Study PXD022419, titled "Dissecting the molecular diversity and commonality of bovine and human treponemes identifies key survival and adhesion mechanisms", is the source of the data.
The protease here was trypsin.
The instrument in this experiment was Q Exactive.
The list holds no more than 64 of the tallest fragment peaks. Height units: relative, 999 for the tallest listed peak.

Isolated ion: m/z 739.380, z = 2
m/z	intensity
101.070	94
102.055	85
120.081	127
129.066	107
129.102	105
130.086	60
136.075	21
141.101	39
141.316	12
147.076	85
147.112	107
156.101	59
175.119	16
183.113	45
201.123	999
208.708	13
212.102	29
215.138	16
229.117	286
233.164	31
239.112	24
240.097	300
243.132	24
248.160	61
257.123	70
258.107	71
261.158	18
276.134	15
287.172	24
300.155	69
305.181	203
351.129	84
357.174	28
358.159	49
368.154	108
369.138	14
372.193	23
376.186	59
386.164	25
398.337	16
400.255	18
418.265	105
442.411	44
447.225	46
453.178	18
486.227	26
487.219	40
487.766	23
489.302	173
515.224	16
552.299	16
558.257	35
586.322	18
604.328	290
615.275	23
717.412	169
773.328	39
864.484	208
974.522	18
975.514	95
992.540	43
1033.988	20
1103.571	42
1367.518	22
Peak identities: 147.112 (y1), 248.160 (y2), 305.181 (y3), 418.265 (y4), 489.302 (y5), 604.328 (y6), 717.412 (y7), 864.484 (y8), 992.540 (y9), 229.117 (b2), 358.159 (b3), 129.102 (y1-H2O), 130.086 (y1-NH3), 287.172 (y3-H2O), 400.255 (y4-H2O), 586.322 (y6-H2O), 974.522 (y9-H2O), 975.514 (y9-NH3), 487.766 (y9-H2O(2+)), 1103.571 (y10-NH3), 201.123 (a2), 215.138 (IE-CO internal), 233.164 (FI-CO internal), 240.097 (EQ-H2O internal), 243.132 (IE internal), 257.123 (QQ internal), 258.107 (EQ internal), 261.158 (FI internal), 276.134 (QF internal), 300.155 (IDA internal), 357.174 (DALG internal), 368.154 (EQQ-H2O internal), 376.186 (FID internal), 386.164 (EQQ internal), 447.225 (FIDA internal), 101.070 (Q immonium), 102.055 (E immonium), 120.081 (F immonium)
Sequence: DIEQQFIDALGTK - high
Chemical formula: C65H104N16O23
Calculated mass: 1476.7460 Da
Matched intensity: 83%
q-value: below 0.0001
From protein: ParB-like partition protein (HMPREF9195_00251, A0AA87NSZ4)
Stretches of unproven order: D1-I2